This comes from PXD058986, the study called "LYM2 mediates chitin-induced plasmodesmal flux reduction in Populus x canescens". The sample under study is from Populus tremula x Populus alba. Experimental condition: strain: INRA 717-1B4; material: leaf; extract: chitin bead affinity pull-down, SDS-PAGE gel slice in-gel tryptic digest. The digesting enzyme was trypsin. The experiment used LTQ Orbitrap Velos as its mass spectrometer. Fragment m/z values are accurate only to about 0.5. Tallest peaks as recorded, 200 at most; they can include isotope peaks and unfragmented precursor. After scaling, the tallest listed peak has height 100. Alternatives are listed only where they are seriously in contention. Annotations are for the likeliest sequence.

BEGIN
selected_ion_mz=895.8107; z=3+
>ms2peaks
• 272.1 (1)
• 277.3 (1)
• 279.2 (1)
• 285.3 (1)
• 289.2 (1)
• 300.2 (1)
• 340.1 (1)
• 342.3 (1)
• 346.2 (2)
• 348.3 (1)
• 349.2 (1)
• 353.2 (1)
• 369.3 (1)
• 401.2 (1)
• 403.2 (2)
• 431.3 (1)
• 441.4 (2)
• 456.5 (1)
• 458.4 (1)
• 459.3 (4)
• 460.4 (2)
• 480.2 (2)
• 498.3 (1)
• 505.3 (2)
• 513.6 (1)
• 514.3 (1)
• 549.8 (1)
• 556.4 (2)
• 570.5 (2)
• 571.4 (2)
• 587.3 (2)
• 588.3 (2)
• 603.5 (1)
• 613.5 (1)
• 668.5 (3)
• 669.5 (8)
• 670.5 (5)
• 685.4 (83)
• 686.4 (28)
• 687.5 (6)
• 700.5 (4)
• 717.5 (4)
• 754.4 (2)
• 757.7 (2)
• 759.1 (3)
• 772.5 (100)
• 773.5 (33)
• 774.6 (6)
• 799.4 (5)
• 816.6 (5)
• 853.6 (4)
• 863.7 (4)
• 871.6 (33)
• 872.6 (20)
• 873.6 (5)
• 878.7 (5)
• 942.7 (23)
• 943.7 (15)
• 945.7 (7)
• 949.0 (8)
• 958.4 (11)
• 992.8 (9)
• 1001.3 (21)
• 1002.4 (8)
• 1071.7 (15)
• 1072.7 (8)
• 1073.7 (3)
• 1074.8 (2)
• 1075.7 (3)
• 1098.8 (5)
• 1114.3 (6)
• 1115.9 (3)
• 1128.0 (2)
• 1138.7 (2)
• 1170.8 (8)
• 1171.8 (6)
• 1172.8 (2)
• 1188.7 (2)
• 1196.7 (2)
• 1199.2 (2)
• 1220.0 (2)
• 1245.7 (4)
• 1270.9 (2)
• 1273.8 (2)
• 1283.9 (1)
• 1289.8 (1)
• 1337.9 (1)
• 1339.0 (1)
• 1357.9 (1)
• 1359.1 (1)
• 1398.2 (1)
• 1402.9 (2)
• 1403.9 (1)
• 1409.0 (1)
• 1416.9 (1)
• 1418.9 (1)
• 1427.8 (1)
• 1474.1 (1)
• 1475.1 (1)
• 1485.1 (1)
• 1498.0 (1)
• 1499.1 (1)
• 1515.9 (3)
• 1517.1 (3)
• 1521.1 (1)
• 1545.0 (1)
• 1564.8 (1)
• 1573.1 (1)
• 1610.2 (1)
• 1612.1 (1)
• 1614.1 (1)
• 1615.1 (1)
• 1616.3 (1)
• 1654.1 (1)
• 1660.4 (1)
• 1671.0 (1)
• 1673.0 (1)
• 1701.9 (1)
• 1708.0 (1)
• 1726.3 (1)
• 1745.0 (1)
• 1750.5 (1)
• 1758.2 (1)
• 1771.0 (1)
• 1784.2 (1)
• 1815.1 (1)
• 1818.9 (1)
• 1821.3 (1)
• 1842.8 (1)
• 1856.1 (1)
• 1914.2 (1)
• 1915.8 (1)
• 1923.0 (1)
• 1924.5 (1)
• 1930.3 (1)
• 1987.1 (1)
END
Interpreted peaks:
* 459.3 = y4
* 588.3 = y5 +E
* 685.4 = y6 +P
* 772.5 = y7 +S
* 871.6 = y8 +V
* 942.7 = y9 +A
* 1071.7 = y10 +E
* 816.6 = b7
* 945.7 = b8 +E
* 1515.9 = b14
* 1001.3 = b19^2
* 570.5 = y5-18
* 571.4 = y5-17
* 668.5 = y6-17
* 754.4 = y7-18
* 853.6 = y8-18
* 863.7 = b16-18^2
* 992.8 = b19-17^2
* 686.4 = y6 iso1
* 773.5 = y7 iso1
* 943.7 = y9 iso1
* 1072.7 = y10 iso1
* 1517.1 = b14 iso1
Peptide call: VNKVDLFEN(deam)GTIAIVEAVSPELGNR
Confidence in the match: highly likely
Not ruled out: nothing close
Modifications: deamidation on N9 | Error: +3.0 ppm | Explained intensity: 64% | Bonds covered: 10 of 24 | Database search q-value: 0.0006 | From protein: AAA+ ATPase domain-containing protein (D5086_0000303360, A0A4U5MNK9) | Order not fixed by the main ion series: V1-F7, N9-I14, L22-R25